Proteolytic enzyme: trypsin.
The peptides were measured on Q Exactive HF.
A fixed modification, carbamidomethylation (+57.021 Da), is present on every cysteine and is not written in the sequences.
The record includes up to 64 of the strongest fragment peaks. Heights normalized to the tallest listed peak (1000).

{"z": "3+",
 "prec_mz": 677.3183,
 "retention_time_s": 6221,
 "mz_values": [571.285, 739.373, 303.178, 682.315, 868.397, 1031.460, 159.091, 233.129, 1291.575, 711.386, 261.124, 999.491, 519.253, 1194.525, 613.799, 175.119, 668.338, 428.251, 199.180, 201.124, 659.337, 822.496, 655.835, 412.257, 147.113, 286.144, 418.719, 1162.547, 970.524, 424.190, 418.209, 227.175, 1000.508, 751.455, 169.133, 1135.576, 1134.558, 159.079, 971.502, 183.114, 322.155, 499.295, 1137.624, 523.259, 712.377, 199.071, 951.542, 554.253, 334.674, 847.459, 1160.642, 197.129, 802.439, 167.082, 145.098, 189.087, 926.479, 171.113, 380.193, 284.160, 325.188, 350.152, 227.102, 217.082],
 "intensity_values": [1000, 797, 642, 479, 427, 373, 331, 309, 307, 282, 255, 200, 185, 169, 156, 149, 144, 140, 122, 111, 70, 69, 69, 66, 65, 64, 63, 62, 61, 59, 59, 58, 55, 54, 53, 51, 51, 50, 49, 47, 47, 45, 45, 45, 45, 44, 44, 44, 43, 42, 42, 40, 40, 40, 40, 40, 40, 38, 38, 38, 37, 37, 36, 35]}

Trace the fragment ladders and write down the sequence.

For the precursor at m/z 677.3183 in charge state 3+, the neutral mass is 2028.933 Da.

Reading from the C-terminal end, the y series starts at water plus a proton (19.018):
y1 175.119: +156.101 = R
y2 303.178: +128.059 = Q
y3 418.209: +115.031 = D
y4 519.253: +101.044 = T
y5 682.315: +163.062 = Y
y6 868.397: +186.082 = W
y7 1031.460: +163.063 = Y
y8 1194.525: +163.065 = Y
y9 1291.575: +97.050 = P
The whole peptide (MH+) lies 738.37 above the last y ion, matching an open gap

b series from the N-terminal end, starting value H+ (1.007):
b(n) 571.285: +570.278 = an open gap
b(n) 668.338: +97.053 = P
b(n) 739.373: +71.035 = A
b(n) 999.491: +260.118 = a gap, perhaps L/I + M(+15.99), or P + Y
b(n) 1162.547: +163.056 = Y

Sequence with mass gaps: [570.278 Da]PAPYYWYTDQR.

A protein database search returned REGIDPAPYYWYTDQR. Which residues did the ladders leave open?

REGID weighs 570.276, for the gap of 570.278.
The whole peptide comes to 2028.933 Da, against 2028.933 measured.

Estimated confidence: 99%
Explained peaks:
159.091 imm. W
171.113 internal-GI
175.119 y1
189.087 internal-TD-CO
199.071 internal-TD-H2O
217.082 internal-TD
233.129 internal-PY-CO
261.124 internal-PY
286.144 b5²⁺
303.178 y2
322.155 internal-YW-CO
334.674 b6²⁺
350.152 internal-YW
418.209 y3
418.719 b8²⁺
424.190 internal-PYY
519.253 y4
554.253 b5-NH3
571.285 b5
668.338 b6
682.315 y5
739.373 b7
868.397 y6
971.502 a9
999.491 b9
1031.460 y7
1134.558 a10
1162.547 b10
1194.525 y8
1291.575 y9